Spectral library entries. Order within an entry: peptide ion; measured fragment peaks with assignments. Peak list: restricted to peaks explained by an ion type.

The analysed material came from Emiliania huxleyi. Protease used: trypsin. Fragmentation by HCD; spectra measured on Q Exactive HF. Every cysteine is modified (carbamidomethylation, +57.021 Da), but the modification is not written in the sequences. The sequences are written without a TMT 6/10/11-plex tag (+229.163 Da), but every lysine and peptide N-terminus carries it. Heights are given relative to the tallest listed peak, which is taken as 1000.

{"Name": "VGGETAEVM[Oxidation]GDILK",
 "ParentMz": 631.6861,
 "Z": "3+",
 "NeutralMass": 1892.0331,
 "masses": [230.171,301.244,320.091,329.239,376.276,489.360,572.324,602.444,673.374,744.409,873.452],
 "heights": [1000,44,64,48,569,263,65,74,51,58,125],
 "label": ["intact tag","a1","M[Oxidation]GD internal","b1","y1","y2","b4","y3","b5","b6","b7"]}
Probability correct: 99%

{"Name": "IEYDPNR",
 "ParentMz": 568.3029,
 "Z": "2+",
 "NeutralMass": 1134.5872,
 "masses": [112.087,158.093,175.119,212.103,230.170,272.135,315.260,343.254,368.204,369.188,386.215,444.302,472.297,607.367,635.360,750.387],
 "heights": [36,90,476,115,1000,86,103,139,64,128,673,54,186,40,51,191],
 "label": ["immonium R-17","y1-17","y1","PN internal","intact tag","y2-17","a1","b1","y3-18","y3-17","y3","a2","b2","a3","b3","b4"]}
Probability correct: 85%
Alternative assignments: LEYDPNR (prob. 5%)

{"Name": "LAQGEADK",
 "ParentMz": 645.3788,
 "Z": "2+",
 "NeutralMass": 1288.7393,
 "masses": [230.170,315.259,343.254,376.276,386.296,414.291,491.303,514.355,542.350,562.340,599.372,700.420,728.414,748.404,859.436,914.478,947.499],
 "heights": [1000,163,233,390,31,136,26,25,68,51,27,21,42,30,16,64,54],
 "label": ["intact tag","a1","b1","y1","a2","b2","y2","a3","b3","y3","b4","a5","b5","y5","y6-17","b7","y7"]}
Probability correct: 99%

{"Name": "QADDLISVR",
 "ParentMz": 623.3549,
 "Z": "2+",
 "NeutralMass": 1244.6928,
 "masses": [112.087,158.093,175.119,230.170,330.234,344.193,358.229,429.266,544.293,587.389,659.320,702.415,772.406],
 "heights": [25,77,175,1000,40,26,59,25,48,117,160,33,40],
 "label": ["immonium R-17","y1-17","y1","intact tag","a1","y3-17","b1","b2","b3","y5","b4","y6","b5"]}
Probability correct: 99%